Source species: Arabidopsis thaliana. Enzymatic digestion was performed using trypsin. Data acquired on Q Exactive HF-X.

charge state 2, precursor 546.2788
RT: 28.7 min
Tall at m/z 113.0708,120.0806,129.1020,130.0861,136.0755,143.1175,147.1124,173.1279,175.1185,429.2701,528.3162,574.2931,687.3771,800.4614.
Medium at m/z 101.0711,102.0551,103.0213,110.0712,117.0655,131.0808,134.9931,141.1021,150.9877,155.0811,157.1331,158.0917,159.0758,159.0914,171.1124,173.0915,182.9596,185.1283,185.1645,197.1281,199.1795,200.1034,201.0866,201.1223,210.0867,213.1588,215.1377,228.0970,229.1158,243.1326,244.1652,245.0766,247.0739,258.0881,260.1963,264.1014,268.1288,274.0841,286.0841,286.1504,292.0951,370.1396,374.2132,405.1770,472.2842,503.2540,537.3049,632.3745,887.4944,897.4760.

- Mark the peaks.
  101.0711 imm Q
102.0551 imm E
158.0917 y1-NH3+
175.1185 y1+
228.0970 b2-CH4SO+
264.1014 a2+
274.0841 b2-H2O+
286.1504 y2-NH3+
292.0951 b2+
374.2132 y3+
405.1770 b3+
503.2540 y4+
574.2931 y5+
687.3771 y6+
800.4614 y7+
887.4944 y8+

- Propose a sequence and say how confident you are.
  [Carbamidomethyl]-M[Oxidation]SLLAEAQR, fairly high

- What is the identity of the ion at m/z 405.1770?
  The peak at m/z 405.1770 is b3+: the first 3 residues (MSL), charge 1+.

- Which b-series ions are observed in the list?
  b2 and b3.

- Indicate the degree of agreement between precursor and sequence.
  With a calculated m/z of 546.2793, the error comes to -1.0 ppm.